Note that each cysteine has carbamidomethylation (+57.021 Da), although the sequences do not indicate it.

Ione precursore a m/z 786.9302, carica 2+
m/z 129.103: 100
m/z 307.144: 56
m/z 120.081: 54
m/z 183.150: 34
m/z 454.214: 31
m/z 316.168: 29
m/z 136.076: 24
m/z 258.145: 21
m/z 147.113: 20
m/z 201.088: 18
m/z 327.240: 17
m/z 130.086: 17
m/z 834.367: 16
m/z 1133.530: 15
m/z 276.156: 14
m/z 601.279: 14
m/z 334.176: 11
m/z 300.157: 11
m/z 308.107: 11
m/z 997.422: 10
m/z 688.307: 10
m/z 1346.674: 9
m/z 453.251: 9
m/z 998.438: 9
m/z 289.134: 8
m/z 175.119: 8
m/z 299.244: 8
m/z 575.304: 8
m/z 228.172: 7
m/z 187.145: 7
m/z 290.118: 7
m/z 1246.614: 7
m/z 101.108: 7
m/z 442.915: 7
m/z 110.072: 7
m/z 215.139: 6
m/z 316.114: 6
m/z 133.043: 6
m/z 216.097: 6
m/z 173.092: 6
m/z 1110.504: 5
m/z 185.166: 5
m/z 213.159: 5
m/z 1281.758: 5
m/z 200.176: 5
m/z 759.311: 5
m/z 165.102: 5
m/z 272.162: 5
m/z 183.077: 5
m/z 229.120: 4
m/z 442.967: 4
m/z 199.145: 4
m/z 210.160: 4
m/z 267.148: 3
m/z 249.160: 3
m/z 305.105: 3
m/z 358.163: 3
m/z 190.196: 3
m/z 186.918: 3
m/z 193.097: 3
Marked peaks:
147.113  y1 +K
276.156  y2 +E
575.304  y5 +EAV
1133.530  y10
1246.614  y11 +I
228.172  b2 +KV
327.240  b3 +V
129.103  y1-H2O
130.086  y1-NH3
258.145  y2-H2O
210.160  b2-H2O
101.108  a1
200.176  a2
299.244  a3
Peptide: KVVINTDLDEAVEK
Confidence in the match: high, 90%
Mods: none
Chemical formula: C68H117N17O25
Theoretical neutral mass: 1571.8407 Da
Error: +3.3 ppm
Backbone bonds with an ion: 6 of 13
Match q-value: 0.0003
Protein: ATP-dependent zinc metalloprotease FtsH (ftsH, A0A0B7GPU4)
Order taken from the database: K1-V2, N5-D9, E10-V12

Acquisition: Comparative genomics of bovine digital dermatitis treponemes, human treponemes and a bovine gastrointestinal treponeme, supported by shotgun proteomics of the sequenced strains grown in routine culture. Proteomes were used to confirm expression of genes unique to bovine strains, such as the phosphate utilisation cluster and the mannuronic acid sugar pathway. The sample: material: cell pellet. The digestion used trypsin. The data come from Q Exactive.